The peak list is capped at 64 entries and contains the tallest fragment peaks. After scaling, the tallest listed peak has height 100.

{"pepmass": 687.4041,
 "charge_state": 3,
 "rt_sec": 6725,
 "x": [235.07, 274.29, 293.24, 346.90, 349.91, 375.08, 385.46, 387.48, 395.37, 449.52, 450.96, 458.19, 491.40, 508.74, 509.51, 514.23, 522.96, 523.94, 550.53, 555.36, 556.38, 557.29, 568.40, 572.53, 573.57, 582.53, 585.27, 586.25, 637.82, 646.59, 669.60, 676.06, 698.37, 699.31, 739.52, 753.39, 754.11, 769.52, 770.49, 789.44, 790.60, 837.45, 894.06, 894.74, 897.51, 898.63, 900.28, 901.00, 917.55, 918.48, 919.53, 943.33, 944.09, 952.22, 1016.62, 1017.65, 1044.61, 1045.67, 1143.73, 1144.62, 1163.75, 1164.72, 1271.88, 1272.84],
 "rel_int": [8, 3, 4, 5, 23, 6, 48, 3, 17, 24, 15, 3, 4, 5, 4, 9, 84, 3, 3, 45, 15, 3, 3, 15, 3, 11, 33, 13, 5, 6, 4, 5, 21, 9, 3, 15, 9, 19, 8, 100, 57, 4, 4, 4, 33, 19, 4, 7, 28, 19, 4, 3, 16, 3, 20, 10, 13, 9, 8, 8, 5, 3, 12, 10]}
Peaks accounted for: 274.29 -> y2; 458.19 -> y4; 555.36 -> y5; 346.90 -> y6++; 789.44 -> y7; 395.37 -> y7++; 917.55 -> y8; 1016.62 -> y9; 508.74 -> y9++; 1163.75 -> y10; 582.53 -> y10++; 646.59 -> y11++; 514.23 -> b3; 585.27 -> b4; 698.37 -> b5; 349.91 -> b5++; 769.52 -> b6; 385.46 -> b6++; 897.51 -> b7; 1044.61 -> b8; 522.96 -> b8++; 1143.73 -> b9; 572.53 -> b9++; 1271.88 -> b10; 753.39 -> b12++; 837.45 -> b14++; 894.06 -> b15++; 568.40 -> b4-NH3; 676.06 -> b11-H2O++; 449.52 -> b7++ or y12-NH3+++; 556.38 -> y5 isotope; 586.25 -> b4 isotope; 699.31 -> b5 isotope; 770.49 -> b6 isotope; 790.60 -> y7 isotope; 898.63 -> b7 isotope; 918.48 -> y8 isotope; 1017.65 -> y9 isotope; 1045.67 -> b8 isotope; 1164.72 -> y10 isotope; 1272.84 -> b10 isotope
Suggested sequence: [TMT6plex]-GVQALAQFVQPHPALVR
Confidence in the match: secure, 99%
Modifications: a TMT 6/10/11-plex tag on the N-terminus
Calculated monoisotopic mass: 2059.1894 Da
Share of listed intensity explained: 86%
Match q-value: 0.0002
Protein: Leucine-rich repeat-containing protein 16 (PAPYR_6474, A0ABQ8UF81)
Position in protein: 507-523
Species: Paratrimastix pyriformis
Observed mass: 2059.190 Da
Residues whose order the peaks leave open: G1-Q3, V16-R17

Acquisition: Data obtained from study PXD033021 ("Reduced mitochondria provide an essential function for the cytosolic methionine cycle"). Species of origin: Paratrimastix pyriformis. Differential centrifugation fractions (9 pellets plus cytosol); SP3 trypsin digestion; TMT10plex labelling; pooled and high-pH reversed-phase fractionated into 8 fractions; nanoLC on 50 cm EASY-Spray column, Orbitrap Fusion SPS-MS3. The digestion used trypsin. Fragmentation by CID; spectra measured on Orbitrap Fusion. MS2 resolution: low (0.5 m/z tolerance).